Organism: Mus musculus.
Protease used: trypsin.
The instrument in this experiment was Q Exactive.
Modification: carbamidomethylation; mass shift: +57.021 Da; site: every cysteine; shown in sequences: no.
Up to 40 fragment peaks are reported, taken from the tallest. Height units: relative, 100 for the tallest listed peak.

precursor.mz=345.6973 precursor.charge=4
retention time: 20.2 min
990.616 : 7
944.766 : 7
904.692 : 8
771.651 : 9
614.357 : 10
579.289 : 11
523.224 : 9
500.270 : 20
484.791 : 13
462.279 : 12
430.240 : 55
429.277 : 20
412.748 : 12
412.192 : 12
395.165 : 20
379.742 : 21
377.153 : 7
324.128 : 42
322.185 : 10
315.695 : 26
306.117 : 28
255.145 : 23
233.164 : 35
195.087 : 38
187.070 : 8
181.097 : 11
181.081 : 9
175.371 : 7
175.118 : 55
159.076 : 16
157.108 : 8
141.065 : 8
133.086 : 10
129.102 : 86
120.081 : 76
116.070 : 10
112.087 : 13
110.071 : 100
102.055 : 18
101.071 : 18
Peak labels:
175.118 → y1
315.695 → y4 2+
379.742 → y5 2+
429.277 → y6 2+
195.087 → b2
324.128 → b3
395.165 → b4
523.224 → b5
157.108 → y1-H2O
500.270 → y3-NH3
484.791 → y7-NH3 2+
306.117 → b3-H2O
377.153 → b4-H2O
159.076 → internal GE-CO
187.070 → internal GE
101.071 → immonium Q
102.055 → immonium E
110.071 → immonium H
112.087 → immonium R-NH3
Best hit: HGEAQVKIWRR
Estimated confidence: 99%
Molecular formula: C61H98N22O15
Mass error: +1.4 ppm
Bond coverage: 7 of 10
Source protein: Phosphoglycerate mutase 1 (Pgam1, Q9DBJ1)
Position in protein: 107-117